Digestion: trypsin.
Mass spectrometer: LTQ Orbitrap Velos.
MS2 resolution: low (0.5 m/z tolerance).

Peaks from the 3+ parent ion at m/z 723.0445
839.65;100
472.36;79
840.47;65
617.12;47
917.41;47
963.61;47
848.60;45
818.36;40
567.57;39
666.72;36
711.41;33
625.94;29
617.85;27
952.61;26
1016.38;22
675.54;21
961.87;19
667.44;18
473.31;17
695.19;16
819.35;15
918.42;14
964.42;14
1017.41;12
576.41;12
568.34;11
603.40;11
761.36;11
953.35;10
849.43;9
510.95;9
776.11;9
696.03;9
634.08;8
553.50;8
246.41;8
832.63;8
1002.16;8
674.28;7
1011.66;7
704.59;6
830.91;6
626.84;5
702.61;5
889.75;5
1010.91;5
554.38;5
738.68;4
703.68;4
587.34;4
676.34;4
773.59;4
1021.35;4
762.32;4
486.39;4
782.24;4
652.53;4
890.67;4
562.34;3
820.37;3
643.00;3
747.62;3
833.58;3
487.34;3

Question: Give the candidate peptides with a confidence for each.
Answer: QIFDLFHHIVVGSSDPEVK (very high, 99%)

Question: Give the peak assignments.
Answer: 472.36 (y4); 473.31 (y4 13C); 576.41 (b9++); 587.34 (y5); 617.12 (b5 or b10-H2O++); 625.94 (b10++); 634.08 (y12++); 674.28 (y6); 675.54 (b11++); 695.19 (b12-H2O++ or b12-NH3++); 702.61 (y13++); 761.36 (y7); 762.32 (y7 13C); 776.11 (y14++); 818.36 (y8); 819.35 (y8 13C); 832.63 (y15++); 839.65 (b15-H2O++); 848.60 (b15++); 917.41 (y9); 918.42 (y9 13C); 952.61 (b17-H2O++); 961.87 (b17++); 963.61 (y17++); 1016.38 (y10); 1017.41 (y10 13C)

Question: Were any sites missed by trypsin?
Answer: There are none.